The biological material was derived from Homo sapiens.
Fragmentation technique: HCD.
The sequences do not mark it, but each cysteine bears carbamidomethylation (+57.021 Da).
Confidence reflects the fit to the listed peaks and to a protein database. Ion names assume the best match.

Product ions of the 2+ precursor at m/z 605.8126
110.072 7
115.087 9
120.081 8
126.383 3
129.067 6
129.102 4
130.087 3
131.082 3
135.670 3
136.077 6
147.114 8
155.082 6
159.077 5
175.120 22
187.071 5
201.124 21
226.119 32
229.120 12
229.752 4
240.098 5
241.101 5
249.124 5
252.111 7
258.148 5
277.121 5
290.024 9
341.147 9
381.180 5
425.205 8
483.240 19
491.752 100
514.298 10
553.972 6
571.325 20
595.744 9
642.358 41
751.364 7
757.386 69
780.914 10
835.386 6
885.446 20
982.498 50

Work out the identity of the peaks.
  175.120 y1
  514.298 y4
  571.325 y5
  642.358 y6
  757.386 y7
  885.446 y8
  982.498 y9
  491.752 y9++
  229.120 b2
  483.240 y9-NH3++
  201.124 a2
  129.067 internal-AG
  155.082 internal-GP
  159.077 internal-DA-CO
  187.071 internal-DA
  226.119 internal-PQ
  341.147 internal-PQD

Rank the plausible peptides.
VEPQDAGPLER
Confidence: high